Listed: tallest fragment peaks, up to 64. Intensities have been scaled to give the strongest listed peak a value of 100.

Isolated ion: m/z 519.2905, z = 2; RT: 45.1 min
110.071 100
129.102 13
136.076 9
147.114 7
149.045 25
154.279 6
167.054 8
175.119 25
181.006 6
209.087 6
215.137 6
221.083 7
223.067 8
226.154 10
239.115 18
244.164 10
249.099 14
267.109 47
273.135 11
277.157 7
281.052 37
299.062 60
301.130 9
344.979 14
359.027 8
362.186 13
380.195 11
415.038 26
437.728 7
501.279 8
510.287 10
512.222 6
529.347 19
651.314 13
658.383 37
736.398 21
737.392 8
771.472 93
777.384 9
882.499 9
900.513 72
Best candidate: HEIEAAIVR [confident]
Elemental formula: C45H76N14O14
Explained intensity: 58%
Cleavages seen: 6 of 8
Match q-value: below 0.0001
Order not shown by the fragments: I7-V8
Peaks accounted for:
110.071 100 imm(H)
129.102 13 ?
136.076 9 ?
147.114 7 ?
149.045 25 ?
154.279 6 ?
167.054 8 ?
175.119 25 y1
181.006 6 ?
209.087 6 ?
215.137 6 ?
221.083 7 ?
223.067 8 ?
226.154 10 ?
239.115 18 a2
244.164 10 ?
249.099 14 b2-18
267.109 47 b2
273.135 11 ?
277.157 7 ?
281.052 37 ?
299.062 60 ?
301.130 9 ?
344.979 14 ?
359.027 8 ?
362.186 13 b3-18
380.195 11 b3
415.038 26 ?
437.728 7 ?
501.279 8 ?
510.287 10 p-18^2
512.222 6 ?
529.347 19 y5
651.314 13 b6
658.383 37 y6
736.398 21 ?
737.392 8 ?
771.472 93 y7
777.384 9 ?
882.499 9 y8-18
900.513 72 y8

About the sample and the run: organism=Mus musculus. Digestion of the proteins employed trypsin. Instrument: Orbitrap Exploris 480, HCD.